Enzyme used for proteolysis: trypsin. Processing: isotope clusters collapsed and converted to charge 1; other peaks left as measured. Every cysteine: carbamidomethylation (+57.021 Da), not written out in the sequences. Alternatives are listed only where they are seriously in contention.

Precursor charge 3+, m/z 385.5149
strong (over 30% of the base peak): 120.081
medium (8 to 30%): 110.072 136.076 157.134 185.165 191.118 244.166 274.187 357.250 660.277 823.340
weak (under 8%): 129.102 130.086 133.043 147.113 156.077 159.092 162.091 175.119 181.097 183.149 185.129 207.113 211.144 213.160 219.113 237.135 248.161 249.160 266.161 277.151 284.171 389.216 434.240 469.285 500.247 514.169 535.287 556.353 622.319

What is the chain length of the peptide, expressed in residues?
9 residues in total.

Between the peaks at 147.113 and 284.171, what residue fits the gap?
The interval measures 137.058 and matches histidine (H), residue mass 137.059.

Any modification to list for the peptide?
Negative.

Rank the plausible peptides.
FALYCSEHK (high)

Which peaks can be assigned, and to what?
120.081 imm(F), 136.076 imm(Y), 157.134 int AL-CO, 823.340 y(6), 660.277 y(5), 110.072 imm(H), 191.118 a(2), 284.171 y(2), 147.113 y(1), 129.102 y(1)-H2O, 500.247 y(4), 266.161 y(2)-H2O, 219.113 b(2), 133.043 imm(C(cam)), 130.086 y(1)-NH3, 207.113 y(3)^2+, 185.129 int AL, 514.169 int CSEH

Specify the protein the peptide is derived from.
SFRICE_015520 (SFRICE_015520, A0A2H1WMD7, Spodoptera frugiperda), residues 102 to 110; the same sequence is also encoded elsewhere (other genes: 1).

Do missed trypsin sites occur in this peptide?
The peptide contains none.

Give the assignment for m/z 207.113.
The ion y(3)^2+ gives the peak at m/z 207.113; it corresponds to the last 3 residues (EHK), charge 2+.

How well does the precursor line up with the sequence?
Computed m/z 385.5148, giving +0.2 ppm error.